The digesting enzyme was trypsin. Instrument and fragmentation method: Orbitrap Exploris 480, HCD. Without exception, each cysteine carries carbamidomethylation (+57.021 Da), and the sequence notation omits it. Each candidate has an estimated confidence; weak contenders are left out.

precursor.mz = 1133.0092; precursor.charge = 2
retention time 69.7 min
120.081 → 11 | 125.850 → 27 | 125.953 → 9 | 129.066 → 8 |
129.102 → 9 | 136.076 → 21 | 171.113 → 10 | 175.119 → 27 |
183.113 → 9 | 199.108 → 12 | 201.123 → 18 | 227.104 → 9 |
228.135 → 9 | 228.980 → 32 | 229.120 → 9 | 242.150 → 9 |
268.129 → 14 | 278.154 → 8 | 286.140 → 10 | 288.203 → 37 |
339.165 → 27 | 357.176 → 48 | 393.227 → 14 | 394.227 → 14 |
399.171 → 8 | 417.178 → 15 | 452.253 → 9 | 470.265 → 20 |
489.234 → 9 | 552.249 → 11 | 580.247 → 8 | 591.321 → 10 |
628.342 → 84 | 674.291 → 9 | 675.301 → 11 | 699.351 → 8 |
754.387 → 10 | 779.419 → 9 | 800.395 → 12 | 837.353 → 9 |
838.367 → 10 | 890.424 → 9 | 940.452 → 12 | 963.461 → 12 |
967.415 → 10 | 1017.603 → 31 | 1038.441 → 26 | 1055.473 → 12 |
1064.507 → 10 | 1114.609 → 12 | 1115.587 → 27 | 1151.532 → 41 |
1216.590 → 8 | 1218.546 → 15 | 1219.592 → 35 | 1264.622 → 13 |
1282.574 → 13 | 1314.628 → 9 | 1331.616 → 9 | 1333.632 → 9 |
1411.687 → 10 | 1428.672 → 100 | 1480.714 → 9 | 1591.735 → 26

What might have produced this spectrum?
GAEPTSMYPLYDADYEAIMK [99%]

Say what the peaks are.
278.154 (y2 +MK), 591.321 (y5 +EAI), 754.387 (y6 +Y), 940.452 (y8 +AD), 1055.473 (y9 +D), 1218.546 (y10 +Y), 1331.616 (y11 +L), 1428.672 (y12 +P), 1591.735 (y13 +Y), 129.066 (b2 +GA), 674.291 (b7), 837.353 (b8 +Y), 129.102 (y1-H2O), 1038.441 (y9-NH3), 268.129 (PTS-H2O internal), 286.140 (PTS internal), 489.234 (PLYD internal), 580.247 (PTSMY internal), 675.301 (PLYDAD internal), 136.076 (imm. Y)

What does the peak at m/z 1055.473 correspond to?
The ion observed at m/z 1055.473 is y9. It represents the last 9 residues (DADYEAIMK), charge 1+.

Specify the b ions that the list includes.
b2, b7 and b8.